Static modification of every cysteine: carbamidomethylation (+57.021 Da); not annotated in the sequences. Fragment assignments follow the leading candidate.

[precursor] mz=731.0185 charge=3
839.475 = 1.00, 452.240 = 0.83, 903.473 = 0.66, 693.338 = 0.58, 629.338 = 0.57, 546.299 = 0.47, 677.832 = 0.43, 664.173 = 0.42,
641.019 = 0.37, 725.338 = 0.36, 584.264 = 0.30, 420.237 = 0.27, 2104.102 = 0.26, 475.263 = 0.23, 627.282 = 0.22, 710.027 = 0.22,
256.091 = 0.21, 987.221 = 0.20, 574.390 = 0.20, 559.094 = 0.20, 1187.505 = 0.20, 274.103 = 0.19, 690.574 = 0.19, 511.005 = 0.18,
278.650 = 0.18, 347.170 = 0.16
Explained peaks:
839.475 → y9-CH4SO
452.240 → y9++
903.473 → y9
693.338 → y7
629.338 → y7-CH4SO
546.299 → y6
725.338 → precursor-NH3+++
475.263 → y5
256.091 → b3-H2O
274.103 → b3
347.170 → y7++
First choice: GTDANKGDKEGNTPLM[+15.9949]AAASAR
Estimated probability: 0.60
Other contenders: -

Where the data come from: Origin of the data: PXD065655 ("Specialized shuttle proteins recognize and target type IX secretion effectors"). Material from Flavobacterium johnsoniae was analysed. Protease: trypsin. Instrument for these spectra: Q Exactive Plus. Processing: isotope clusters collapsed and converted to charge 1; other peaks left as measured.